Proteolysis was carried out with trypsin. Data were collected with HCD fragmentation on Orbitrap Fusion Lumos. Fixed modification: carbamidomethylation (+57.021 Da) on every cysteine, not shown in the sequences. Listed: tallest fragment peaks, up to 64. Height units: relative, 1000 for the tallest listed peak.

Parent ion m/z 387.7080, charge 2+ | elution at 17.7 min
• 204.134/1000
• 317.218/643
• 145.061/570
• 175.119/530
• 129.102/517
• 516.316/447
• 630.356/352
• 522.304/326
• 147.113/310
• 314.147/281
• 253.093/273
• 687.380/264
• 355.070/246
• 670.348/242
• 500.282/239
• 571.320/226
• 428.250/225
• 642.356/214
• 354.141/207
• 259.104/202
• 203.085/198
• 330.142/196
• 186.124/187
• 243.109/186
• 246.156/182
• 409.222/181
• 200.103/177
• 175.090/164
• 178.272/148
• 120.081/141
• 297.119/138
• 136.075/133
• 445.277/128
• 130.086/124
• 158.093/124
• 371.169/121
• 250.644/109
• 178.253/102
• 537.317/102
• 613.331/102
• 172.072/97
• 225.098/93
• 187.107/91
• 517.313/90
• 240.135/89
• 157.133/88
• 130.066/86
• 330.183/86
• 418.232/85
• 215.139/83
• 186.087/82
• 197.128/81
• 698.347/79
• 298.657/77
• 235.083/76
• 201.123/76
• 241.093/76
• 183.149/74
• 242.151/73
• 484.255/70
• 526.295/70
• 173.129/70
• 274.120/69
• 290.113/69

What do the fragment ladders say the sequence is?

A precursor at m/z 387.7080 with charge 2+ means a neutral mass of 773.401 Da.

y ions read from the C-terminal end; the starting point is water plus a proton (19.018):
y1 147.113: +128.095 = K
y2 204.134: +57.021 = G
y3 317.218: +113.084 = L/I
y4 445.277: +128.059 = Q
y5 516.316: +71.039 = A
y6 630.356: +114.040 = N
y7 687.380: +57.024 = G
Difference between MH+ and the last y ion: 87.03 = S

The b ladder begins at 1.007 (a proton) and is read from the N-terminus:
b2 145.061: +144.054 = a gap (could be G + S, in either order)
b3 259.104: +114.043 = N
b4 330.142: +71.038 = A

Result: SGNAQIGK, 773.403 Da (calculated). The ladders do not distinguish L from I.

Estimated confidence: 99%
Ion assignments:
129.102: y1-H2O
130.086: y1-NH3
145.061: b2
147.113: y1
158.093: internal NA-CO
172.072: internal GN
186.087: internal NA
186.124: y2-H2O
187.107: y2-NH3
200.103: internal AQ
204.134: y2
241.093: b3-H2O
242.151: internal QI
243.109: internal GNA
259.104: b3
314.147: internal NAQ
317.218: y3
330.142: b4
371.169: internal GNAQ
428.250: y4-NH3
445.277: y4
516.316: y5
613.331: y6-NH3
630.356: y6
670.348: y7-NH3
687.380: y7